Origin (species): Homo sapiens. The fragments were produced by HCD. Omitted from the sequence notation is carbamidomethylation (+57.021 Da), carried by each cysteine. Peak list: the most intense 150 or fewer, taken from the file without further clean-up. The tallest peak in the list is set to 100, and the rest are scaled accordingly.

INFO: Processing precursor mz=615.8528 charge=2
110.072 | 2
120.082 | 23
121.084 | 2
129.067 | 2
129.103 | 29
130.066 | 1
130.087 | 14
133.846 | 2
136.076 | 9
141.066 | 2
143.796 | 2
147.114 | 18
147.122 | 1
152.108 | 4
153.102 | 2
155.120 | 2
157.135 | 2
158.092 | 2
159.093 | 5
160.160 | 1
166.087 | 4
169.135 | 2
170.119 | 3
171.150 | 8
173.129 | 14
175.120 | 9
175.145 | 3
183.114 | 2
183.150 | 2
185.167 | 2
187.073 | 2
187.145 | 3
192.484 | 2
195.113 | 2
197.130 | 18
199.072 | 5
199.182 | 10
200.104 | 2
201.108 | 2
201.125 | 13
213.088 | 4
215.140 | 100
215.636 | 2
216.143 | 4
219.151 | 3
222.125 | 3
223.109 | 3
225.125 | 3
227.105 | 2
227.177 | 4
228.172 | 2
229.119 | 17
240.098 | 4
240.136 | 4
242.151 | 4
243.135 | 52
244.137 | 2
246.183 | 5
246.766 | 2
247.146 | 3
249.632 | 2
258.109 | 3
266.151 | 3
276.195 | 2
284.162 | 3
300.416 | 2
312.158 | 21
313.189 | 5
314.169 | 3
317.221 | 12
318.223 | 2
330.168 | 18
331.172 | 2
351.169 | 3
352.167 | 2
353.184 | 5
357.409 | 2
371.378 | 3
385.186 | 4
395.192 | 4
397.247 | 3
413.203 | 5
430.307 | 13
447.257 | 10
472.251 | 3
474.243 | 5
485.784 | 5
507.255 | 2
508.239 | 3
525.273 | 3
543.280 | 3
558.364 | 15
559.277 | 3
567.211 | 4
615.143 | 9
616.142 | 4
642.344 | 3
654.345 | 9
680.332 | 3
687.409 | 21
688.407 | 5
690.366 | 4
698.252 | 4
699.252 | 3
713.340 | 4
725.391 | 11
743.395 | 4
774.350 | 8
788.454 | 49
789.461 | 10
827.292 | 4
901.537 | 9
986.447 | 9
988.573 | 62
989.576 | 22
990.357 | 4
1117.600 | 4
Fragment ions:
y1+ +K: 147.11
y2+ +V: 246.18
y3+ +A: 317.22
y4+ +L: 430.31
y5+ +Q: 558.36
y6+ +Q(deam): 687.41
y7+ +T: 788.45
y8+ +L: 901.54
y9+ +S: 988.57
b2+ +LE: 243.14
b3+ +S: 330.17
y1-H2O+: 129.10
y1-NH3+: 130.09
y2-H2O+: 228.17
y9-H2O++: 485.78
b2-H2O+: 225.13
b3-H2O+: 312.16
a2+: 215.14
internal SL-CO: 173.13
internal SL-H2O: 183.11
internal SL: 201.13
internal QL: 242.15
internal Q(deam)Q: 258.11
internal QLA: 313.19
a2+ iso1: 216.14
b2+ iso1: 244.14
y3+ iso1: 318.22
b3+ iso1: 331.17
y6+ iso1: 688.41
y7+ iso1: 789.46
y9+ iso1: 989.58
Ranking:
1. LESLTQ(deam)QLAVK [95%]
Mods: deamidation on Q6 | Elemental formula: C54H95N13O19 | Calculated mass: 1229.6867 Da | Mass error: +3.5 ppm | Explained intensity: 60% | From protein: Transcription factor SOX-5 (SOX5, P35711) | Location: 501-511 | Measured neutral mass: 1229.691 Da